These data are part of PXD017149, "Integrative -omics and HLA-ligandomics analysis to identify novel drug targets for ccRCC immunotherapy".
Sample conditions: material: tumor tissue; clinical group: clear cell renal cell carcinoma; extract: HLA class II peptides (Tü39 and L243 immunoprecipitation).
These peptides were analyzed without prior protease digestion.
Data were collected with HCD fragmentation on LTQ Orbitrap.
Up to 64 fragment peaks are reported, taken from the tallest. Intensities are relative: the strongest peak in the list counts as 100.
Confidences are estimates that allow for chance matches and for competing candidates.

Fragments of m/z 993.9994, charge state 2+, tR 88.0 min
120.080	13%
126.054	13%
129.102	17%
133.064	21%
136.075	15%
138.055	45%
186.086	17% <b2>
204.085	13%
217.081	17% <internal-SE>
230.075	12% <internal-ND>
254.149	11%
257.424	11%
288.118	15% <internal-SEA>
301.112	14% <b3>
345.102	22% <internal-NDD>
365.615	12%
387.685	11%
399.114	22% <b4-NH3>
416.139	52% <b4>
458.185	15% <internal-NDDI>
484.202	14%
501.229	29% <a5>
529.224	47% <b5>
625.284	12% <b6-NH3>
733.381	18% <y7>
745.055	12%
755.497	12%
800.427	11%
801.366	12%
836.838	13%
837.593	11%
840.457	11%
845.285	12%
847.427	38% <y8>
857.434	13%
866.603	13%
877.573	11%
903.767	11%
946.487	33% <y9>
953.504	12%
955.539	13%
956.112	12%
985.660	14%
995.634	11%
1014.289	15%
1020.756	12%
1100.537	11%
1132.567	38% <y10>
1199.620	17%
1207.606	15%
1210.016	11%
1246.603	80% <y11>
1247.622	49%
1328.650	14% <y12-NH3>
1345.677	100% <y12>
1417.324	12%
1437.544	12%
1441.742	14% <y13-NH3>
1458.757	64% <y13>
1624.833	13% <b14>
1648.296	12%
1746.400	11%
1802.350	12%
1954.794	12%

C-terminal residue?
Residue: glycine (G).

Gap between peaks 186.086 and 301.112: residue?
With a residue mass of 115.027, aspartate (D) matches the gap of 115.026.

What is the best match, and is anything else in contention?
ANDDIIVNWVNRTLSEAG - almost certain